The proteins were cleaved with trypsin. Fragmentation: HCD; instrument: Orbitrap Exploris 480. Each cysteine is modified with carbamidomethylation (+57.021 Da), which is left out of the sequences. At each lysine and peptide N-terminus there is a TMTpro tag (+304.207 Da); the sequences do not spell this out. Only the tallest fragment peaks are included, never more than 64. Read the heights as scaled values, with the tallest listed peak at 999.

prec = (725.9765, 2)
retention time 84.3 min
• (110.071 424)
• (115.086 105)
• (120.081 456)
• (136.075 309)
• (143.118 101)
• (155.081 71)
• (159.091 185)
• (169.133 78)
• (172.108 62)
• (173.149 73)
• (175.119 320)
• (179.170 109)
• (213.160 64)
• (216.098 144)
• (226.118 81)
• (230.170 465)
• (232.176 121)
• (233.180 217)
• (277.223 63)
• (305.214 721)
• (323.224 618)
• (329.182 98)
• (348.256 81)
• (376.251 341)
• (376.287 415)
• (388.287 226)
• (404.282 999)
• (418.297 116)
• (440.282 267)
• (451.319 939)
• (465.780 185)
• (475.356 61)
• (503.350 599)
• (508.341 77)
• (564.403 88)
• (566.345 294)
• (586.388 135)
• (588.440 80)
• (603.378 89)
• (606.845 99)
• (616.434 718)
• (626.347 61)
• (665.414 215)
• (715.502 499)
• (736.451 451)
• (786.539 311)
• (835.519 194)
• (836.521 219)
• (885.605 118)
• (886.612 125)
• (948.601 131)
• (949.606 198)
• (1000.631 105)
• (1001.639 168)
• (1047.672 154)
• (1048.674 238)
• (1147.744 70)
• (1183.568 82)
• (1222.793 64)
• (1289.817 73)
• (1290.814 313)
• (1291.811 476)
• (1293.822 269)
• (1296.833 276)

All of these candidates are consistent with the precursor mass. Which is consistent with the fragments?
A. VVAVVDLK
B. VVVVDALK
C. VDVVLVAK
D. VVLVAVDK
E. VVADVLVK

Option: D; peptide: VVLVAVDK. Ion matches (b and y): 7 for A, 7 for B, 4 for C, 14 for D and 6 for E.

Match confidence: very high, 99%
Annotation: int(VL) = 213.160; tag ion = 305.214; a1 = 376.287; b1 = 404.282; y1 = 451.319; a2 = 475.356; b2 = 503.350; y2 = 566.345; a3 = 588.440; b3 = 616.434; y3 = 665.414; b4 = 715.502; y4 = 736.451; b5 = 786.539; y5 = 835.519; b6 = 885.605; b6 13C = 886.612; y6 = 948.601; b7 = 1000.631; y7 = 1047.672